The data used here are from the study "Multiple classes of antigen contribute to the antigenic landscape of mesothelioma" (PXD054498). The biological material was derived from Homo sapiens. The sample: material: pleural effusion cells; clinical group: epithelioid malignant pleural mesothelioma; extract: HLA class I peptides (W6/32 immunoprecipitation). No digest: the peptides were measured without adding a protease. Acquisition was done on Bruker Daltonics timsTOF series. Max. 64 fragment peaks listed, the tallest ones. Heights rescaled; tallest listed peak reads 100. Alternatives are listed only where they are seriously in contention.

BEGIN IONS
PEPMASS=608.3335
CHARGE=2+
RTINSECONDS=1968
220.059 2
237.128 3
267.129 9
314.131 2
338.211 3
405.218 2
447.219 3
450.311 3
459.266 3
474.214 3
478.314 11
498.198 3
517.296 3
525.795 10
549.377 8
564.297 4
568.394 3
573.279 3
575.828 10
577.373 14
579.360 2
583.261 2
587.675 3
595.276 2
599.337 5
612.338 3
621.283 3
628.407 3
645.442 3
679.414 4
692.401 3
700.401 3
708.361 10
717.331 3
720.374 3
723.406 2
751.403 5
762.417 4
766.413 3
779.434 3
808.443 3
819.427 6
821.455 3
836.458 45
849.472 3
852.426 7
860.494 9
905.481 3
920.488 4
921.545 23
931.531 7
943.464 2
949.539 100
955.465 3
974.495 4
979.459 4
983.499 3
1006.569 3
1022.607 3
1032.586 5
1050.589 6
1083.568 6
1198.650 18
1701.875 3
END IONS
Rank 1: KIHVVDSGLTF (0.99)
Modified residues: none | Elemental formula: C56H90N14O16 | Theoretical neutral mass: 1214.6659 Da | Precursor error: -11.1 ppm | Share of listed intensity explained: 61% | Cleavages seen: 8 of 10 | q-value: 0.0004 | Organism: Homo sapiens | Precursor neutral mass: 1214.652 Da | Order taken from the database: K1-I2, H3-V4
Fragment annotation: 237.128 = int HV; 267.129 = y2; 450.311 = a4; 478.314 = b4; 525.795 = b10²⁺; 549.377 = a5; 577.373 = b5; 599.337 = p-H2O²⁺; 621.283 = y6-H2O; 692.401 = b6; 762.417 = b7-NH3; 779.434 = b7; 819.427 = b8-NH3; 836.458 = b8; 921.545 = a9; 931.531 = b9-H2O; 949.539 = b9; 974.495 = y9; 1032.586 = b10-H2O; 1050.589 = b10